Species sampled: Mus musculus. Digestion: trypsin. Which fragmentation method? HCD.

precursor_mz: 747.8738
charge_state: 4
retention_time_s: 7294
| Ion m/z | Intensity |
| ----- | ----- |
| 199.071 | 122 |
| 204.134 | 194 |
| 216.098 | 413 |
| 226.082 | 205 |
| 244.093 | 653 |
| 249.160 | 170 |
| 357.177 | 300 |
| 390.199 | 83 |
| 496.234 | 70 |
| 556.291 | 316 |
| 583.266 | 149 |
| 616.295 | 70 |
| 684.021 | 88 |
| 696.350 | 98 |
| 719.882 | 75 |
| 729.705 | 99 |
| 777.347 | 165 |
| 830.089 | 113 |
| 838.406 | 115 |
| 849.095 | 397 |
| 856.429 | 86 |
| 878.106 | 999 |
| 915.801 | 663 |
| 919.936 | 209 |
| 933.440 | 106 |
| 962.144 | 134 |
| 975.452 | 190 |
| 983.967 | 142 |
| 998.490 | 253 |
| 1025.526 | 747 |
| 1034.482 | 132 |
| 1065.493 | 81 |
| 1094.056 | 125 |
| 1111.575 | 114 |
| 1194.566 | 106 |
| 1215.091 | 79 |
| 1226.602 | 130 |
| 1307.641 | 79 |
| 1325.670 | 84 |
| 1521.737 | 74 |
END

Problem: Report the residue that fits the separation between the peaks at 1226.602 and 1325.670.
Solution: The residue matching the gap of 99.068 is valine (V), residue mass 99.068.

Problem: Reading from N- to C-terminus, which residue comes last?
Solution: Lysine, i.e. K.

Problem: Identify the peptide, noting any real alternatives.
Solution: NELSGGIMHPQISGEIVDLPREPEGEGK, confident

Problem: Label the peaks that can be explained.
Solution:
878.106  y25 3+
1025.526  y19 2+
915.801  y26 3+
244.093  b2
216.098  a2
849.095  y24 3+
556.291  y10 2+
357.177  b3
998.490  y9
226.082  b2-H2O
204.134  y2
1226.602  y11
1094.056  y20 2+
1111.575  y10
830.089  y23 3+
729.705  y20 3+
684.021  y19 3+
856.429  y16 2+
1325.670  y12
390.199  y4
719.882  y13 2+
616.295  y6